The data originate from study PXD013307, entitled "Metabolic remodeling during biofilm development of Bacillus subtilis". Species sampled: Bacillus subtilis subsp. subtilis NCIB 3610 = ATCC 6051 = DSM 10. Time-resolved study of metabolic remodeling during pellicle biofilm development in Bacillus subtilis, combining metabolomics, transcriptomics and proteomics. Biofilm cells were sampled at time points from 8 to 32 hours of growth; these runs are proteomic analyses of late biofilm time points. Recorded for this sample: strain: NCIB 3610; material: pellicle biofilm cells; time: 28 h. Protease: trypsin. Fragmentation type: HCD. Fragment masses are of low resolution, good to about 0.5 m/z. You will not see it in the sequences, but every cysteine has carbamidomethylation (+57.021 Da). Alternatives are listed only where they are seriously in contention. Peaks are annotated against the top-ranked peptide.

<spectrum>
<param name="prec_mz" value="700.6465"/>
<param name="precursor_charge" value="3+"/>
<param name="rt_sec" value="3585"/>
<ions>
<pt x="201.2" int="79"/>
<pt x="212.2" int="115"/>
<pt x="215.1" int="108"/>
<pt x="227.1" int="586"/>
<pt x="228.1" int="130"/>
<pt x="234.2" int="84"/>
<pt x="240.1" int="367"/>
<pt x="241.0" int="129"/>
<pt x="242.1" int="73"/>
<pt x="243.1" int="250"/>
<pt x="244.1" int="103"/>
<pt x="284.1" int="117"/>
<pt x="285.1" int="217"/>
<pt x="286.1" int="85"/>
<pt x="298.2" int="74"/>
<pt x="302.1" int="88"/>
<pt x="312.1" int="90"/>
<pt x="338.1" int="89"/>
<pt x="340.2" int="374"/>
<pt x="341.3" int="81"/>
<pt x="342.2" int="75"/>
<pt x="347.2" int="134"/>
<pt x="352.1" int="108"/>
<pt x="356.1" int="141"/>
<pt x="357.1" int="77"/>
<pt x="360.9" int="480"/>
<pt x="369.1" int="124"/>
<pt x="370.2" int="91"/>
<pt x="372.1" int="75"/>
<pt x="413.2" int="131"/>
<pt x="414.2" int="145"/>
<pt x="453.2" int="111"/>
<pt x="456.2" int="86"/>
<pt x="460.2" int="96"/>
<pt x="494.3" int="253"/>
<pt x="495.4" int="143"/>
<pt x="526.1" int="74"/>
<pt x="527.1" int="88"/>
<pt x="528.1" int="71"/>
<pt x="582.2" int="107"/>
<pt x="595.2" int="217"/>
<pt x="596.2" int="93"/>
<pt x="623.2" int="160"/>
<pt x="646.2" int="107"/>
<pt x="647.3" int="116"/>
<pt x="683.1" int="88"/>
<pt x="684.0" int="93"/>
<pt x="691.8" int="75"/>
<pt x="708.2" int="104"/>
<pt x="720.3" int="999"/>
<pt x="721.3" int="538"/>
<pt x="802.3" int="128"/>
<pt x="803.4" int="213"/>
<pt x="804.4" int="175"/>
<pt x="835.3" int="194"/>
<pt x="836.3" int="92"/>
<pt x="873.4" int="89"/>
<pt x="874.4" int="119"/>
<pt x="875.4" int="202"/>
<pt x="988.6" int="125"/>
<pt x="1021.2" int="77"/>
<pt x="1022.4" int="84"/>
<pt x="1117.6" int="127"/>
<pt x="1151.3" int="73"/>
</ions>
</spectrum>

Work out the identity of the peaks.
347.2 [y3] | 494.3 [y4] | 623.2 [y5] | 312.1 [y5 2+] | 720.3 [y6] | 360.9 [y6 2+] | 835.3 [y7] | 240.1 [b2] | 369.1 [b3] | 595.2 [b5] | 298.2 [b5 2+] | 708.2 [b6] | 352.1 [b3-NH3] | 803.4 [b7-H2O] | 212.2 [a2] | 596.2 [b5 iso1] | 721.3 [y6 iso1] | 836.3 [y7 iso1]

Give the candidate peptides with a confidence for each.
[Gln->pyro-Glu]-QQEPEILEEWDPEFGDR
Probability: 0.99

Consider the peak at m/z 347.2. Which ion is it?
m/z 347.2 is y3: the last 3 residues (GDR), charge 1+.

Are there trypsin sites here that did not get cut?
None present.

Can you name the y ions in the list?
y3, y4, y5, y6 and y7.

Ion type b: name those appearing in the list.
b2, b3, b5 and b6.